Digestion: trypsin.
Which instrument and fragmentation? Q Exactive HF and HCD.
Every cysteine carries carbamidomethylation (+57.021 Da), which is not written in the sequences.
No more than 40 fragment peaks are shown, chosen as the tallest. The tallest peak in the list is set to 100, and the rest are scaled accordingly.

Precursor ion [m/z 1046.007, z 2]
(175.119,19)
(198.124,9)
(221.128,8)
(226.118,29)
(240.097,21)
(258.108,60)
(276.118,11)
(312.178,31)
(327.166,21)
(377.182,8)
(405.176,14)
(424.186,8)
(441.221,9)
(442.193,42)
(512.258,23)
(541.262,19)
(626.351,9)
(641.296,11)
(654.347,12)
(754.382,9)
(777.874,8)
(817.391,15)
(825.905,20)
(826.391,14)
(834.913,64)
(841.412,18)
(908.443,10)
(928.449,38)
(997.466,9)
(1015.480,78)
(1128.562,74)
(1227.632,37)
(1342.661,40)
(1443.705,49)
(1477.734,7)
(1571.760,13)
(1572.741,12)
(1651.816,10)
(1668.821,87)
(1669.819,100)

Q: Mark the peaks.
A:
* 175.12 = y1+
* 312.18 = y2+
* 441.22 = y3+
* 512.26 = y4+
* 641.30 = y5+
* 754.38 = y6+
* 841.41 = y7+
* 928.45 = y8+
* 1015.48 = y9+
* 1128.56 = y10+
* 1227.63 = y11+
* 1342.66 = y12+
* 1443.71 = y13+
* 1571.76 = y14+
* 1668.82 = y15+
* 834.91 = y15++
* 908.44 = y16++
* 276.12 = b3+
* 997.47 = y9-H2O+
* 777.87 = y14-NH3++
* 825.91 = y15-H2O++
* 826.39 = y15-NH3++
* 258.11 = b3-H2O+
* 405.18 = b4-H2O+
* 198.12 = int(PQ-CO)
* 226.12 = int(PQ)
* 327.17 = int(PQT)
* 442.19 = int(PQTD)
* 541.26 = int(PQTDV)
* 654.35 = int(PQTDVL)
* 1669.82 = y15+ 13C

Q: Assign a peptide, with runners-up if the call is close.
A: SSTFPQTDVLSSSLEAEHR
Confidence: confident, 99%

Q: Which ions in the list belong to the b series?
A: b3.

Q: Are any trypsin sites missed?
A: Zero.

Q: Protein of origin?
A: Vasculin (GPBP1, Q86WP2), residues 369 to 387.